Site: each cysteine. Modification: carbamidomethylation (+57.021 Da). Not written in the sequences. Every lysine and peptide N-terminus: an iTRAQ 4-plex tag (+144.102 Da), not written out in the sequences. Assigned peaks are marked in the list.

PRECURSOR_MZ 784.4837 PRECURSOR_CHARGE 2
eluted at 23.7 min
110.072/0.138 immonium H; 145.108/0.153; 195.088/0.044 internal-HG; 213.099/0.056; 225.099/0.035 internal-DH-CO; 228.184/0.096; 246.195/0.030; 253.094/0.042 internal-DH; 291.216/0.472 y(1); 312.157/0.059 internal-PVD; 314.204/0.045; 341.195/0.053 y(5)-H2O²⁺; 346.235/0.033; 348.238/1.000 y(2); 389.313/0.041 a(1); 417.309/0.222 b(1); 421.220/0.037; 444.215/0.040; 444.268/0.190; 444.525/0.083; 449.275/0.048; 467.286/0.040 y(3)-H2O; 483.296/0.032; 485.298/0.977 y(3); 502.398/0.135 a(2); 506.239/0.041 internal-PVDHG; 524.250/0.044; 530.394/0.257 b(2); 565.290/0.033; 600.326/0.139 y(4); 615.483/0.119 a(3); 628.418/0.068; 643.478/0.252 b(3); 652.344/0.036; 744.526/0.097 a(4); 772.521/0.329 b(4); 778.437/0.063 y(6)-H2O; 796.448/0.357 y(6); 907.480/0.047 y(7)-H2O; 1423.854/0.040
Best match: KLLEPVDHGK
P(correct): 99%
Elemental formula: C63[13C]9H122N17[15N]3O18; Theoretical neutral mass: 1566.9459 Da; Precursor error: +4.4 ppm; Bonds covered: 8 of 9; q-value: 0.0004; Neutral mass: 1566.953 Da; Stretches of unproven order: P5-V6

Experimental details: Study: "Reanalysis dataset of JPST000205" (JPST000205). Derived from Homo sapiens. Experimental condition: strain: HCT116; material: cells; health: colorectal cancer; itraq mix: metastatic clone (116, 117) vs non-metastatic parent clone (114, 115). Proteins were proteolysed with trypsin. MS/MS acquired on LTQ Orbitrap Velos.